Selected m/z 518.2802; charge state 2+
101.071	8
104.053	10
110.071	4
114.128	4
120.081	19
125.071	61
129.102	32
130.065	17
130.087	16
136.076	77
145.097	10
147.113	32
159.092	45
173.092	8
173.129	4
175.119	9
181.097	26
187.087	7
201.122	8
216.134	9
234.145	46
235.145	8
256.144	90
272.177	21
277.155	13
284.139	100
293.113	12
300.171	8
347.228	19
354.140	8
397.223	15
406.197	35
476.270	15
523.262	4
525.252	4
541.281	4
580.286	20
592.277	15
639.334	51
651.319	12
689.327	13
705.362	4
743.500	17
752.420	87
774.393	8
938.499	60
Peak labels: 147.113 -> y1+, 234.145 -> y2+, 347.228 -> y3+, 476.270 -> y4+, 639.334 -> y5+, 752.420 -> y6+, 938.499 -> y7+, 284.139 -> b2+, 397.223 -> b3+, 689.327 -> b5+, 129.102 -> y1-H2O+, 130.087 -> y1-NH3+, 216.134 -> y2-H2O+, 256.144 -> a2+, 173.129 -> int. IS-CO, 201.122 -> int. IS, 272.177 -> int. WI-CO, 277.155 -> int. IY, 293.113 -> int. YE, 300.171 -> int. WI, 406.197 -> int. IYE, 592.277 -> int. WIYE, 136.076 -> Imm-Y, 159.092 -> Imm-W
Likeliest peptide: PWIYEISK
Est. probability: 99%
Modified residues: none | Elemental formula: C51H74N10O13 | Calculated mass: 1034.5437 Da | Mass error: +2.1 ppm | Explained intensity: 75% | Bonds covered: 7 of 7 | Neutral mass: 1034.546 Da

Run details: Biological source: Mus musculus. The peptides result from digestion with trypsin. Acquired on Q Exactive.